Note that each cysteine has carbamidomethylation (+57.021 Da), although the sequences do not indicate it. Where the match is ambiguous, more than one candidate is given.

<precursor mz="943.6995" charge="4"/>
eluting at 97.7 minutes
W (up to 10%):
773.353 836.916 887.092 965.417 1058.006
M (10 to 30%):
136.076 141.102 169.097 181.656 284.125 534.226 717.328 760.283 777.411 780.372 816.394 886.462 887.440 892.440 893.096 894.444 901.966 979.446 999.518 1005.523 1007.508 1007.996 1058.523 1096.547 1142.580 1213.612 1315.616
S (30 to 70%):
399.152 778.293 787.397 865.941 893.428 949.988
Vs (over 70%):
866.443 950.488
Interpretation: SITSM[+15.9949]QAVYVPADDYTDPAPATTFAHLDATTELSR, probable, 90%
Modified residues: oxidation on M5
Chemical formula: C164H251N41O59S
Bonds covered: 9 of 34
Observed mass: 3770.769 Da
Residues the ladder does not order: S1-V10, P11-T16, P18-A19, P20-F24, A29-R35
Assigned peaks: y7 (777.411); y8 (892.440); y9 (1005.523); y10 (1142.580); y11 (1213.612); y16(2+) (865.941); y18(2+) (949.988); y19(2+) (1007.508); b10 (1096.547); b7-18 (717.328); b8-18 (816.394); b9-18 (979.446); internal PAD (284.125); internal PADD (399.152); immonium Y (136.076); y16(2+)+i (866.443); y18(2+)+i (950.488)

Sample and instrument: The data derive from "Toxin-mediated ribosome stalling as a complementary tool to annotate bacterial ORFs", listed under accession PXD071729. The sample under study is from Mycobacterium tuberculosis H37Rv. The digestion used trypsin. Measured on Orbitrap Eclipse.